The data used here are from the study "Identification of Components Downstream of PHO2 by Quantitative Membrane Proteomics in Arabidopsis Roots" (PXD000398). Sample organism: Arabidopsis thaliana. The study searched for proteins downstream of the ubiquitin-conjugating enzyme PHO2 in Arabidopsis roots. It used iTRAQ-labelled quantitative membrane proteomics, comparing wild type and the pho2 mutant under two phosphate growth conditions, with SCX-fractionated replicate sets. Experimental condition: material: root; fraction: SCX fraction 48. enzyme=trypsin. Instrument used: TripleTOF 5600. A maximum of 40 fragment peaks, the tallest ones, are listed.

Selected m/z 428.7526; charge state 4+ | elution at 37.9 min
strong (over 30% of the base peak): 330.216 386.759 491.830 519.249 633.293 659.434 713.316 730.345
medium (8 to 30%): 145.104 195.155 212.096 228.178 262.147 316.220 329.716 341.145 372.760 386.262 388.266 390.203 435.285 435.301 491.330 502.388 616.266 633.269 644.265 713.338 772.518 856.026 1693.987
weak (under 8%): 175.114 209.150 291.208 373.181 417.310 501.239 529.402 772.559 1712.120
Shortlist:
1. [+144.1021]-K[+144.1021]IEIPLPNEQSR - confident, 99%
Modifications: an iTRAQ 4-plex tag on the N-terminus and an iTRAQ 4-plex tag on K1 | Monoisotopic mass: 1710.9872 Da | Matched intensity: 71% | Precursor neutral mass: 1710.981 Da | Order not shown by the fragments: I2-E3, S11-R12
Ions assigned: y6 = 730.345, b4++ = 386.759, b6++ = 491.830, b3++ = 330.216, y6-NH3 = 713.316, b3 = 659.434, y5 = 633.293, y4 = 519.249, b5++ = 435.285, b4 = 772.518, y3 = 390.203, y5-NH3 = 616.266, y2 = 262.147, internal PNE = 341.145, a2 = 502.388, b1 = 417.310, y3-NH3 = 373.181, y4-H2O = 501.239